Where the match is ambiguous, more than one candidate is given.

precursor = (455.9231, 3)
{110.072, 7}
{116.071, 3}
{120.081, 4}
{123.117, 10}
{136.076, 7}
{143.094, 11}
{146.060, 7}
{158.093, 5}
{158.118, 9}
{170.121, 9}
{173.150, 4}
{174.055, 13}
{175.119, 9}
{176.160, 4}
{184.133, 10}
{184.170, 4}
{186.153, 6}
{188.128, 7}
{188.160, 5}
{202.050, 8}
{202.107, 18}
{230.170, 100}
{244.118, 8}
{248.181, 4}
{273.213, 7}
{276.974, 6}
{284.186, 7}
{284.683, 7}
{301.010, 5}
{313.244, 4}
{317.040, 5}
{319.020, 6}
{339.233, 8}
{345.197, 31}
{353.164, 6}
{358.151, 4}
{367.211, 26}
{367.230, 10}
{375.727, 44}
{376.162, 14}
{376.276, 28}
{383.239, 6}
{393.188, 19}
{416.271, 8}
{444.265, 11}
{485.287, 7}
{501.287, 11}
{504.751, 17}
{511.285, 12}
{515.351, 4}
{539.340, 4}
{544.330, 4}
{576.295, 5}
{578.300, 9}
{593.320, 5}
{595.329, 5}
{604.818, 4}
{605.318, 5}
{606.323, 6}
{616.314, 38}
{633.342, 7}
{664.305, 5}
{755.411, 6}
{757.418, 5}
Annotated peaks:
mz,ion
376.276,y1 +K[+229.1629]
375.727,y3 2+ +W[+31.9898]R
511.285,y6 2+ +VGD
345.197,b1 +[+229.1629]-D
444.265,b2 +V
501.287,b3 +G
616.314,b4 +D
515.351,y2-NH3
367.211,y3-NH3 2+
416.271,a2
230.170,tag ion
Top candidate: [+229.1629]-DVGDW[+31.9898]RK[+229.1629] (0.90)
Elemental formula: C54[13C]8H98N14[15N]2O18
Calculated mass: 1364.7454 Da
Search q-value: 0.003
Protein match: Troponin I, fast skeletal muscle (Tnni2, P13412)
Observed mass: 1364.747 Da

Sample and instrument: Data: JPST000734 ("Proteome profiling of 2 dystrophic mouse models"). The sample was obtained from Mus musculus. Digestion: trypsin. These are HCD spectra acquired on Q Exactive.